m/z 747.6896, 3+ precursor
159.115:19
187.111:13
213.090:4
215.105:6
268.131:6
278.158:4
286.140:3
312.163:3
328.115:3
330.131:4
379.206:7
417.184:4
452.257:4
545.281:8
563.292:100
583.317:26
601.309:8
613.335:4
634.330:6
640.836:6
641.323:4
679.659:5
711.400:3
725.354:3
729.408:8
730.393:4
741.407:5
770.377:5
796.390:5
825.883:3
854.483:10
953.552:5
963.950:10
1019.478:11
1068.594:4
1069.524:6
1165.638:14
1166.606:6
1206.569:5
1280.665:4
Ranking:
1) SVQGSDQGLYHC[Carbamidomethyl]IATENSFK (prob. 0.90)
Modified residues: carbamidomethylation on C12; Molecular formula: C95H145N27O34S; Intensity explained: 22%; Bond coverage: 7 of 19; Observed mass: 2240.047 Da; Order not shown by the fragments: S1-V2, G4-Q7, G8-Y10, C12-I13, T15-K20
Interpreted peaks: y6 (725.35); y7 +A (796.39); y9 +C[Carbamidomethyl]I (1069.52); y10 +H (1206.57); y13²⁺ +GLY (770.38); y17²⁺ (963.95); b2 +SV (187.11); y14-NH3²⁺ (825.88); y18-NH3²⁺ (1019.48); a2 (159.12)

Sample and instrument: The sample is from Homo sapiens. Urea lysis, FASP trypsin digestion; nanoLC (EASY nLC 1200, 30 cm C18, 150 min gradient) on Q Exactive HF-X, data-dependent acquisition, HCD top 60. Experimental condition: strain: HK-2; material: cells. Proteins were subjected to digestion with trypsin. Tandem mass spectra were obtained by HCD.